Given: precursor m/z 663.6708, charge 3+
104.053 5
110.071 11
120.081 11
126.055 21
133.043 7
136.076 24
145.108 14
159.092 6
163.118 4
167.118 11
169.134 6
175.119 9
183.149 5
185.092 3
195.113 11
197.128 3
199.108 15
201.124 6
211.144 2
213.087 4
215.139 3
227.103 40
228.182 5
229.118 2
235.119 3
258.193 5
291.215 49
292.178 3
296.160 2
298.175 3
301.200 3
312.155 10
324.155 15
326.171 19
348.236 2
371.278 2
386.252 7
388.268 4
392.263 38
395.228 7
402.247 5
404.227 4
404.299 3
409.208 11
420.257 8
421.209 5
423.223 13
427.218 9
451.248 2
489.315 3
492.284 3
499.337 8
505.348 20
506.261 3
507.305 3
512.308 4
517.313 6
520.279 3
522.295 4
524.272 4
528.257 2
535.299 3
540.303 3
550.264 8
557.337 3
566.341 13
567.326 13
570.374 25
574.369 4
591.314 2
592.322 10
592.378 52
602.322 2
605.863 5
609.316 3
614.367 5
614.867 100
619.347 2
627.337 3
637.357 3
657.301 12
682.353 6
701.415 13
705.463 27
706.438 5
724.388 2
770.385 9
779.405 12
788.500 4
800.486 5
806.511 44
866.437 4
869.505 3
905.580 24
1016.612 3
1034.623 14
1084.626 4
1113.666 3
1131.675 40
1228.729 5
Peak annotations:
- M immonium, 104.053
- F immonium, 120.081
- C(cam) immonium, 133.043
- Y immonium, 136.076
- cleaved tag, 145.108
- b(1), 258.193
- y(1), 291.215
- b(2), 386.252
- y(2)-H2O, 402.247
- y(2), 420.257
- b(3), 499.337
- y(3), 567.326
- b(4), 570.374
- y(4), 682.353
- b(5), 701.415
- y(5), 779.405
- b(6), 800.486
- y(6), 866.437
Ranking:
- (+144.10)-IQLAMVC(+57.02)YSPDFEK(+144.10), 0.99
Mods: an iTRAQ 4-plex tag on the N-terminus, carbamidomethylation on C7 and an iTRAQ 4-plex tag on K14
Formula: C84[13C]6H141N19[15N]2O25S2
Cleavages seen: 12 of 13
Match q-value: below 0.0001
Source protein: Glutathione S-transferase Mu 2 (Gstm2, P15626)
Organism: Mus musculus
Order not fixed by the main ion series: C7-Y8

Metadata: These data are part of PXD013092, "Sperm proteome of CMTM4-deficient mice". The sample was prepared from Mus musculus. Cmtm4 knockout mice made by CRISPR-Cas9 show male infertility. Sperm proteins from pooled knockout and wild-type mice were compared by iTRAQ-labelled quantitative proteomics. Sample details: material: sperm; itraq mix: Cmtm4 knockout and wild type. Proteolytic enzyme: trypsin. What were the spectra measured on? Q Exactive.